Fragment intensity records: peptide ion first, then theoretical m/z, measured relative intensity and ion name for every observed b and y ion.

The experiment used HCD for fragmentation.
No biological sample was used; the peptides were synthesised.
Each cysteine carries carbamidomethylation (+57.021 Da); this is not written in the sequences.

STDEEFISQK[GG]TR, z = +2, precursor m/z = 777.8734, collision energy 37
[175.119, 0.12] [y(1)]
[189.087, 0.08] [b(2)]
[276.167, 0.10] [y(2)]
[304.114, 0.14] [b(3)]
[433.157, 0.09] [b(4)]
[518.305, 0.13] [y(3)]
[562.199, 0.06] [b(5)]
[646.363, 0.16] [y(4)]
[709.268, 0.02] [b(6)]
[733.395, 1.00] [y(5)]
[846.479, 0.56] [y(6)]
[993.548, 0.58] [y(7)]
[1122.590, 0.24] [y(8)]
[1251.633, 0.09] [y(9)]
[1366.660, 0.08] [y(10)]

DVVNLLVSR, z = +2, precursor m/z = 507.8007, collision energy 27
[175.119, 0.04] [y(1)]
[215.103, 0.64] [b(2)]
[262.151, 0.13] [y(2)]
[314.171, 0.13] [b(3)]
[361.219, 0.30] [y(3)]
[400.753, 0.11] [y(7)^2]
[428.214, 0.10] [b(4)]
[474.303, 0.54] [y(4)]
[541.298, 0.10] [b(5)]
[587.388, 0.35] [y(5)]
[654.382, 0.03] [b(6)]
[701.430, 1.00] [y(6)]
[800.499, 0.84] [y(7)]

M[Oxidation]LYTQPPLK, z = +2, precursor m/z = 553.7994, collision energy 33
[147.113, 0.07] [y(1)]
[260.197, 0.03] [y(2)]
[261.127, 0.17] [b(2)]
[357.250, 0.10] [y(3)]
[424.190, 0.13] [b(3)]
[454.302, 1.00] [y(4)]
[525.238, 0.01] [b(4)]
[582.361, 0.05] [y(5)]
[683.409, 0.27] [y(6)]
[846.472, 0.48] [y(7)]
[959.556, 0.07] [y(8)]